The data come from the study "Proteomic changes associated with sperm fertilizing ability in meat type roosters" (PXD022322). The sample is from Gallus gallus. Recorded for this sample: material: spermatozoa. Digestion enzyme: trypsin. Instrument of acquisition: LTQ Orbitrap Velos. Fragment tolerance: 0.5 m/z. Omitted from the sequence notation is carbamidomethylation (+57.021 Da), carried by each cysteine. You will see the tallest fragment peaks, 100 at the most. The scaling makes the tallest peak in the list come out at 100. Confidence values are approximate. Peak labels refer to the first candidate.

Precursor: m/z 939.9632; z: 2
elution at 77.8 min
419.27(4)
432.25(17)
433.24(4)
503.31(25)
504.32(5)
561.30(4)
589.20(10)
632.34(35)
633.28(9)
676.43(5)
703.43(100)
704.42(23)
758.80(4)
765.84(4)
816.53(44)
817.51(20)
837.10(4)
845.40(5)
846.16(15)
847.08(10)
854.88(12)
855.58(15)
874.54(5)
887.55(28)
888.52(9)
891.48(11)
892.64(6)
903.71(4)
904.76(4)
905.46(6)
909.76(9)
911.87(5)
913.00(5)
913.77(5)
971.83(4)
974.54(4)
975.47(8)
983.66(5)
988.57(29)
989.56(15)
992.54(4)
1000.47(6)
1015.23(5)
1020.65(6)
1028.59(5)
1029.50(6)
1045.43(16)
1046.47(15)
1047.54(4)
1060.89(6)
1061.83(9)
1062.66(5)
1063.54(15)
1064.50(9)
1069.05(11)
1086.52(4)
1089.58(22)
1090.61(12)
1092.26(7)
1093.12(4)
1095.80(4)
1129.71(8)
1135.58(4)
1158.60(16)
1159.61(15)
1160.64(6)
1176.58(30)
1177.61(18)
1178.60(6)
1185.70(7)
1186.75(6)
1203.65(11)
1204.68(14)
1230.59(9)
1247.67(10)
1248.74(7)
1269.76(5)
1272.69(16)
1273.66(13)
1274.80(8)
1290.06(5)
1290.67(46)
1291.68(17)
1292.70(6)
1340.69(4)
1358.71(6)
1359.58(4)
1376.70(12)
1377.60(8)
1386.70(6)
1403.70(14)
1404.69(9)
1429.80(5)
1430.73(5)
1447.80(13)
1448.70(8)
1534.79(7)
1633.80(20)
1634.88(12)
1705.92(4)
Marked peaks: 988.57: y9, 1176.58: y11, 632.34: y12(2+), 703.43: b6, 891.48: b8, 1403.70: b13, 1028.59: y10-NH3, 1158.60: y11-H2O, 816.53: b7-H2O, 1386.70: b13-NH3, 704.42: b6+i, 817.51: b7-H2O+i, 892.64: b8+i, 989.56: y9+i, 1177.61: y11+i, 1404.69: b13+i
Interpretation: MREAQSMGKEALADSVR (prob. 50%); or SSSTRSIDTQTPSVQER (prob. 10%)
Another sequence also explains some of the peaks.
Neutral mass: 1877.912 Da